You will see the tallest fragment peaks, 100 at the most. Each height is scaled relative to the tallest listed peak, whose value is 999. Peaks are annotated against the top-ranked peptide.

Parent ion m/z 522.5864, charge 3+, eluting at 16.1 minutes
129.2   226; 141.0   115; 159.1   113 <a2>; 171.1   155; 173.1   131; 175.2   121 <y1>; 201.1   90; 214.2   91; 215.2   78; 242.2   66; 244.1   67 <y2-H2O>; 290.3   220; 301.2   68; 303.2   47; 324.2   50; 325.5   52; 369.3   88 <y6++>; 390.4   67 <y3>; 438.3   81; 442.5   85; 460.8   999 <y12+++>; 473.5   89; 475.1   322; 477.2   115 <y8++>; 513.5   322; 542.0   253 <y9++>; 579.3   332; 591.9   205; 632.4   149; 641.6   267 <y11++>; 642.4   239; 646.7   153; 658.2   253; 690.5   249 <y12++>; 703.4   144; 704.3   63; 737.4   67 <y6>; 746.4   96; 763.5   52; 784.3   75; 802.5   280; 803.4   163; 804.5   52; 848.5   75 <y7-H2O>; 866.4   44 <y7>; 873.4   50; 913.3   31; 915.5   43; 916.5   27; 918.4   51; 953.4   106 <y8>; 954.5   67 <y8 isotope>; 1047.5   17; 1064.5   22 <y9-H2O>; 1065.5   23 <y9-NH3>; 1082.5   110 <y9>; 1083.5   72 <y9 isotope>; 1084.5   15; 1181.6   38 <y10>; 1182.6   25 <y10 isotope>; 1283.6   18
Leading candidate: ADPTVESEEAFKSR
Match confidence: firm, 99%
Modified residues: none
Formula: C66H104N18O26
Theoretical neutral mass: 1564.7369 Da
Explained intensity: 38%
Bond coverage: 9 of 13
Source protein: Mortality factor 4-like protein 2 (Morf4l2, Q9R0Q4)
Residues: 105-118

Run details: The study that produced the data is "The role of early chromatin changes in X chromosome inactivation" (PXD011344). This one is from Mus musculus. Sample details: strain: TX1072 female embryonic stem cell line or derived clone; material: embryonic stem cell nuclear extract; extract: anti-FLAG immunoprecipitation, on-bead digest. enzyme=trypsin. Data were collected with HCD fragmentation on Orbitrap Fusion. Fragments were measured at unit resolution, so match them within 0.5 m/z.